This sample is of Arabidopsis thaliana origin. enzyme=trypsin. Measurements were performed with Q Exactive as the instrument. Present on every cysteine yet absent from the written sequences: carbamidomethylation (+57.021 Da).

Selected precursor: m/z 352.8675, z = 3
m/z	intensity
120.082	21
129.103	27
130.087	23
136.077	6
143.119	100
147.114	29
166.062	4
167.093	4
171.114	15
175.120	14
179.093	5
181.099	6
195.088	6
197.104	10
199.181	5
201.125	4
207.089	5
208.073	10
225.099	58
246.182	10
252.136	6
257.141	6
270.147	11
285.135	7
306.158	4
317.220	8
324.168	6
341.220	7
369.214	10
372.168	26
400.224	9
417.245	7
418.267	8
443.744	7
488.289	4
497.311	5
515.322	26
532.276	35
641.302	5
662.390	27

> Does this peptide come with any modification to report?
No modifications to list.

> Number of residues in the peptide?
Length: 10 residues.

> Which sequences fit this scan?
AVSHFPTAVK
Match confidence: confident
Also possible: -

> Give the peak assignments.
147.11 [y1]; 246.18 [y2]; 317.22 [y3]; 418.27 [y4]; 515.32 [y5]; 662.39 [y6]; 400.22 [y7^2+]; 443.74 [y8^2+]; 171.11 [b2]; 129.10 [y1-H2O]; 130.09 [y1-NH3]; 201.13 [y4-NH3^2+]; 497.31 [y5-H2O]; 143.12 [a2]; 197.10 [internal SH-CO]; 207.09 [internal SH-H2O]; 225.10 [internal SH]; 252.14 [internal PTA-H2O]; 257.14 [internal HF-CO]; 270.15 [internal PTA]; 285.14 [internal HF]; 306.16 [internal VSH-H2O]; 324.17 [internal VSH]; 369.21 [internal PTAV]; 372.17 [internal SHF]; 120.08 [immonium F]

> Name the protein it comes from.
Uncharacterized protein (C24_LOCUS1658, A0A5S9UQ30), residues 266 to 275; the same sequence is also encoded elsewhere (other genes: 3).

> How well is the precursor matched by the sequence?
Calculation gives m/z 352.8661, hence an error of +4.1 ppm.